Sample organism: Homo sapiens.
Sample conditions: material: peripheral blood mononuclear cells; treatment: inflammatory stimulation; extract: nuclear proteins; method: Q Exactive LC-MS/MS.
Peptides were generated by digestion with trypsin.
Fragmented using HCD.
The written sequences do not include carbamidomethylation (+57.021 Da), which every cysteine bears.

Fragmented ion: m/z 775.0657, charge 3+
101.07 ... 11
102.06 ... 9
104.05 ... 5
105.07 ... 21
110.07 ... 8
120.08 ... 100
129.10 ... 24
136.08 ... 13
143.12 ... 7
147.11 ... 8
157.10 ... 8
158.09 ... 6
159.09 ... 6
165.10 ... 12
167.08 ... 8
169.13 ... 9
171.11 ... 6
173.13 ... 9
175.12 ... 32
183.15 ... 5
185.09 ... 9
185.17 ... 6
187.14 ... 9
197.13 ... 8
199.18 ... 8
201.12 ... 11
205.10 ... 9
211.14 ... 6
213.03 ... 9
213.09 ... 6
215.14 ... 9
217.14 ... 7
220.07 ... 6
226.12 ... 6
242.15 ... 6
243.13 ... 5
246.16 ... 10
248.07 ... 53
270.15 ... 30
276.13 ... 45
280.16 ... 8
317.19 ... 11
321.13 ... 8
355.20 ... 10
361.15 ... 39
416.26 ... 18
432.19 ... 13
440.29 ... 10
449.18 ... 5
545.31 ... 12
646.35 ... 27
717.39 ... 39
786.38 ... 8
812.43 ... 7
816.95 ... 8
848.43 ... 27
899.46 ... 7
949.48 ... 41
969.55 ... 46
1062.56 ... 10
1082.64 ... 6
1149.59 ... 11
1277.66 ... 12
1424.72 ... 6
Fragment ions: 175.12 is y(1), 246.16 is y(2), 317.19 is y(3), 416.26 is y(4), 545.31 is y(5), 646.35 is y(6), 717.39 is y(7), 848.43 is y(8), 949.48 is y(9), 1062.56 is y(10), 1149.59 is y(11), 1277.66 is y(13), 1424.72 is y(14), 248.07 is b(2), 361.15 is b(3), 432.19 is b(4), 786.38 is b(8), 899.46 is b(9), 158.09 is y(1)-NH3, 220.07 is a(2), 143.12 is internal LG-CO, 157.10 is internal PS-CO, 167.08 is internal PS-H2O, 171.11 is internal LG, 173.13 is internal SL-CO, 185.09 is internal PS, 187.14 is internal LT-CO, 197.13 is internal LT-H2O, 201.12 is internal SL, 205.10 is internal FG, 215.14 is internal LT, 242.15 is internal VAA, 276.13 is internal FGA, 355.20 is internal PSLG, 102.06 is imm. E, 104.05 is imm. M, 120.08 is imm. F
Candidate sequences:
1. SCLAPSLGLFGASLTMATEVAAR (confidence 99%)
Mods: only the fixed ones; Chemical formula: C100H167N27O32S2; Calculated mass: 2322.1712 Da; Error: +1.8 ppm; From protein: Inositol-trisphosphate 3-kinase B (ITPKB, P27987); Residues: 287-309; Neutral mass: 2322.175 Da